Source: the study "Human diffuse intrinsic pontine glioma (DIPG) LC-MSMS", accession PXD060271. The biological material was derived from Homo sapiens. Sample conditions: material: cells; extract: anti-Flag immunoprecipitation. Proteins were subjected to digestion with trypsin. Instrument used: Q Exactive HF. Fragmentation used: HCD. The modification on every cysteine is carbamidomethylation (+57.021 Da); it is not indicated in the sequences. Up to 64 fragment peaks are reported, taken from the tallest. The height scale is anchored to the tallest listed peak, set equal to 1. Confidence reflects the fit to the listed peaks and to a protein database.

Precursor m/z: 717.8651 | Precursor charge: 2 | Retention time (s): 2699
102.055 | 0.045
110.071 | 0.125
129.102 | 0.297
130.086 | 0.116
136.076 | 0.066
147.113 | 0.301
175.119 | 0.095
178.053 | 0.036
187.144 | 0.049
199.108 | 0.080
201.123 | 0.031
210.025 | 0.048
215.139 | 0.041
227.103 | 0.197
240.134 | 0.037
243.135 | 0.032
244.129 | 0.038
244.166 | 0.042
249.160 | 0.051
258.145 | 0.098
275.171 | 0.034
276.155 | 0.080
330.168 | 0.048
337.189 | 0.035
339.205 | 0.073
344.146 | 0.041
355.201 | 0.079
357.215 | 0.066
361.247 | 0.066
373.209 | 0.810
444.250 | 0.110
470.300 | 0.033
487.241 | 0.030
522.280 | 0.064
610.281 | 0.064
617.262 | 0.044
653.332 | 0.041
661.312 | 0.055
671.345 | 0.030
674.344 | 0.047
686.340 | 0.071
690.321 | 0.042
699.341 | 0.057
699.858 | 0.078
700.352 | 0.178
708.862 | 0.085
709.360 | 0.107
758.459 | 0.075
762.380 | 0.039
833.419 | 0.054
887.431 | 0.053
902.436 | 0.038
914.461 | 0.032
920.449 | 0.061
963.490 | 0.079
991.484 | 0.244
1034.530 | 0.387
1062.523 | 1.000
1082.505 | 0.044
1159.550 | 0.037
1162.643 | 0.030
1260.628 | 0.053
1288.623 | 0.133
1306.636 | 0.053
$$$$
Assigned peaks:
* 147.11 = y1 +K
* 276.16 = y2 +E
* 373.21 = y3 +P
* 444.25 = y4 +A
* 522.28 = y10++
* 661.31 = y12++ +YD
* 762.38 = b6
* 833.42 = b7 +A
* 920.45 = b8 +S
* 991.48 = b9 +A
* 1062.52 = b10 +A
* 1288.62 = b12 +PE
* 129.10 = y1-H2O
* 130.09 = y1-NH3
* 258.15 = y2-H2O
* 355.20 = y3-H2O
* 902.44 = b8-H2O
* 487.24 = b9-H2O++
* 249.16 = a2
* 963.49 = a9
* 1034.53 = a10
* 1260.63 = a12
* 708.86 = p-H2O++
* 709.36 = p-NH3++
* 199.11 = internal PE-CO
* 227.10 = internal PE
* 240.13 = internal AAP
* 102.06 = imm(E)
* 136.08 = imm(Y)
Best match: LYDRDVASAAPEK [confident, 99%]
Calculated monoisotopic mass: 1433.7151 Da | Explained intensity: 72% | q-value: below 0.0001 | Protein match: Polymerase delta-interacting protein 2 (POLDIP2, Q9Y2S7) | Position in protein: 102-114 | Species: Homo sapiens | Observed mass: 1433.716 Da | Order not shown by the fragments: Y2-D3, R4-V6